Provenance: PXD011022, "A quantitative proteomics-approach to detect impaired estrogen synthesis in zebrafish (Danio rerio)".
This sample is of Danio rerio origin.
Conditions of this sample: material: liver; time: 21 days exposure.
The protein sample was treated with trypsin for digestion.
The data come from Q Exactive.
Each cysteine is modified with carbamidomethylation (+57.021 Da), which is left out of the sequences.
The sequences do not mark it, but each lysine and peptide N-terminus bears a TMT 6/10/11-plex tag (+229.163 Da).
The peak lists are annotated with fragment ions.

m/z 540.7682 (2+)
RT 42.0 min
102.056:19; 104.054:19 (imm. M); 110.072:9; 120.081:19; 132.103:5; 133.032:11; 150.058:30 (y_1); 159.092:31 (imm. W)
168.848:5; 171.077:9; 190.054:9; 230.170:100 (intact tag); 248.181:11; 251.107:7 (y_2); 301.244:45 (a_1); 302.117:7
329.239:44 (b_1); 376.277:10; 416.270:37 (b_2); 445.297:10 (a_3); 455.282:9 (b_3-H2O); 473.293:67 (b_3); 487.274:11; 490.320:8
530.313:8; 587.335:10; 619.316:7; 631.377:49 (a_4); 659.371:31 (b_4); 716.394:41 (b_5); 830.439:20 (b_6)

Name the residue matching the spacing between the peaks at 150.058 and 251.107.
The residue mass of threonine (T) is 101.048, which matches the gap of 101.049.

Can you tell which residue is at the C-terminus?
M (methionine).

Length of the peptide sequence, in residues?
Number of residues: 8.

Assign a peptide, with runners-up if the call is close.
VSGWGNTM
Confidence: secure
Competing matches: -

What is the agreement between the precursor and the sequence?
The computed m/z is 540.7709; the error is therefore -5.0 ppm.

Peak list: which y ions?
y1 and y2.

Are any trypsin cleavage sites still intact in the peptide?
Missed cleavages: none.

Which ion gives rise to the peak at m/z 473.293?
The ion observed at m/z 473.293 is b_3. It represents the first 3 residues (VSG), charge 1+.